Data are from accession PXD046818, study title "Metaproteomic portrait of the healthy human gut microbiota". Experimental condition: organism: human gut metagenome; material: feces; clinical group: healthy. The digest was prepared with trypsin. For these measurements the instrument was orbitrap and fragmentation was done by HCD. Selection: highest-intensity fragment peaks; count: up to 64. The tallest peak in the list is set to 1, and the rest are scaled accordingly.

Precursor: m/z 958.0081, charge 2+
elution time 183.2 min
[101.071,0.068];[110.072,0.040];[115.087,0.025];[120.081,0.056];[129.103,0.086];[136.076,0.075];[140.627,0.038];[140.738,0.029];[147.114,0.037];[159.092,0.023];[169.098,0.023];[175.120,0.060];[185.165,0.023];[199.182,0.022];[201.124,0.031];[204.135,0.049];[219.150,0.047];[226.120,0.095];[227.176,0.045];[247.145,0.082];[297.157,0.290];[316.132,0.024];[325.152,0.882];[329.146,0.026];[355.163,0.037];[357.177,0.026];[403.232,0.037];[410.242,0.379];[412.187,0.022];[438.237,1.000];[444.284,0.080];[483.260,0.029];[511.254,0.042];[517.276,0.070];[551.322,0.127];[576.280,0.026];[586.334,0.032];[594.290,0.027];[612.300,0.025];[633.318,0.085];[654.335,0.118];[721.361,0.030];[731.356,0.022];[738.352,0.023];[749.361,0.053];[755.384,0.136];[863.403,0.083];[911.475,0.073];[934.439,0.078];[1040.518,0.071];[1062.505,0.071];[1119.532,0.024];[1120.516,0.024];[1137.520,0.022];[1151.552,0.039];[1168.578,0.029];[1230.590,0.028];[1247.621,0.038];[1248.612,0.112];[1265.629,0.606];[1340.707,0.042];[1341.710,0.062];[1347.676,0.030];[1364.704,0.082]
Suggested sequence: (-17.03)-QNVLLVPQEGVTHNAQGK - very strong
Elemental formula: C83H135N25O27
Theoretical neutral mass: 1913.9959 Da
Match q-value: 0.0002
Neutral mass: 1914.002 Da
Order taken from the database: Q1-V3, G10-V11, A15-Q16
Fragment matches:
[101.071,0.068] (imm Q);[110.072,0.040] (imm H);[115.087,0.025] (?);[120.081,0.056] (?);[129.103,0.086] (y1-H2O);[136.076,0.075] (?);[140.627,0.038] (?);[140.738,0.029] (?);[147.114,0.037] (y1);[159.092,0.023] (?);[169.098,0.023] (?);[175.120,0.060] (?);[185.165,0.023] (?);[199.182,0.022] (internal LL-CO);[201.124,0.031] (internal VT);[204.135,0.049] (y2);[219.150,0.047] (?);[226.120,0.095] (internal PQ);[227.176,0.045] (internal LL);[247.145,0.082] (?);[297.157,0.290] (a3);[316.132,0.024] (?);[325.152,0.882] (b3);[329.146,0.026] (?);[355.163,0.037] (internal PQE);[357.177,0.026] (?);[403.232,0.037] (y4);[410.242,0.379] (a4);[412.187,0.022] (internal PQEG);[438.237,1.000] (b4);[444.284,0.080] (?);[483.260,0.029] (?);[511.254,0.042] (internal PQEGV);[517.276,0.070] (y5);[551.322,0.127] (b5);[576.280,0.026] (y11-NH3(2+));[586.334,0.032] (?);[594.290,0.027] (?);[612.300,0.025] (internal PQEGVT);[633.318,0.085] (y12(2+));[654.335,0.118] (y6);[721.361,0.030] (?);[731.356,0.022] (?);[738.352,0.023] (y7-NH3);[749.361,0.053] (?);[755.384,0.136] (y7);[863.403,0.083] (?);[911.475,0.073] (y9);[934.439,0.078] (?);[1040.518,0.071] (y10);[1062.505,0.071] (?);[1119.532,0.024] (?);[1120.516,0.024] (?);[1137.520,0.022] (?);[1151.552,0.039] (y11-NH3);[1168.578,0.029] (y11);[1230.590,0.028] (?);[1247.621,0.038] (y12-H2O);[1248.612,0.112] (y12-NH3);[1265.629,0.606] (y12);[1340.707,0.042] (?);[1341.710,0.062] (?);[1347.676,0.030] (y13-NH3);[1364.704,0.082] (y13)